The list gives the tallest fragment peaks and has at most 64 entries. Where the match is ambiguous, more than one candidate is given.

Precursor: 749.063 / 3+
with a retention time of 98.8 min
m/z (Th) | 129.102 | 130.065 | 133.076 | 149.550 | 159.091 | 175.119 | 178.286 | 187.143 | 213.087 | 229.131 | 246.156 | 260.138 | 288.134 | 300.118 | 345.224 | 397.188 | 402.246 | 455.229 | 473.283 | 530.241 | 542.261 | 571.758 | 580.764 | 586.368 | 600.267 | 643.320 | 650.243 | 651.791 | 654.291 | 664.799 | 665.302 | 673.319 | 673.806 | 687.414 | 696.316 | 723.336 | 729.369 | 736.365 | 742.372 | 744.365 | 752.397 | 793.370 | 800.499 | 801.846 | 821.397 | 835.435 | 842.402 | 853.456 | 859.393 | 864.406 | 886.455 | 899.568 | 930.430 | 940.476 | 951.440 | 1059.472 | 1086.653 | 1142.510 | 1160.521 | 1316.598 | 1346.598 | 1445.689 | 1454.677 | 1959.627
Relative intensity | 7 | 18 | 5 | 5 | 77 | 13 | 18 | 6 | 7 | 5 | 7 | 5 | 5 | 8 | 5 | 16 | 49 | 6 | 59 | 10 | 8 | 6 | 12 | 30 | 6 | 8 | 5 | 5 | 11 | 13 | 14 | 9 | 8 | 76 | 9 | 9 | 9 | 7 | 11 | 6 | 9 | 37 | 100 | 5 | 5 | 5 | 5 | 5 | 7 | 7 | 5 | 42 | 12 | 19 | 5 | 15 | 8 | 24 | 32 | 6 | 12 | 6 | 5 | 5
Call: DTAEKQWAETWVLTLAGVAR
Conf.: 0.90
Runners-up: n/a
PTMs: none
Elemental formula: C101H157N27O31
Intensity explained: 68%
Bond coverage: 14 of 19
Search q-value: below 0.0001
Source protein: Protein MON2 homolog (MON2, Q7Z3U7)
Position in protein: 1105-1124
Observed mass: 2244.167 Da
Labelled peaks: immonium W at 159.091, y1 at 175.119, y2-NH3 at 229.131, y2 at 246.156, internal TW-CO at 260.138, internal TW at 288.134, y3 at 345.224, y4 at 402.246, y5 at 473.283, b9^2+ at 530.241, b10-H2O^2+ at 571.758, b10^2+ at 580.764, y6 at 586.368, b11-H2O^2+ at 664.799, b11-H2O^2+ isotope at 665.302, b6 at 673.319, b11^2+ at 673.806, y7 at 687.414, b12^2+ at 723.336, y8 at 800.499, b14-H2O^2+ at 821.397, b7 at 859.393, y9 at 899.568, b8 at 930.430, b9 at 1059.472, b10-H2O at 1142.510, b10 at 1160.521, b11 at 1346.598

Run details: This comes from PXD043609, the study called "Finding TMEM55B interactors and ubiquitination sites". The biological source of the sample is Homo sapiens. The study asks how the lysosomal protein TMEM55B coordinates cellular responses to oxidative stress. GFP-tagged TMEM55B (wild type or the PPXY-motif mutant P66A) was immunoprecipitated from U2OS cells treated with or without sodium arsenite, and the interactors and ubiquitination sites of TMEM55B were identified by mass spectrometry. Adenovirus-expressed TMEM55B-WT-GFP or P66A-GFP in U2OS cells, ±300 µM NaAsO2 for 2 h; GFP-Trap immunoprecipitation, SDS-PAGE gel bands, TCEP/chloroacetamide, chymotrypsin digestion; nanoLC (Ultimate 3000) on Orbitrap Fusion Lumos; Mascot/Proteome Discoverer label-free AUC. Recorded for this sample: strain: U2OS; material: cells; genotype: overexpression of TMEM55B-GFP; extract: GFP immunoprecipitation, gel bands. The measurements used Orbitrap Fusion Lumos as the mass spectrometer and HCD for fragmentation.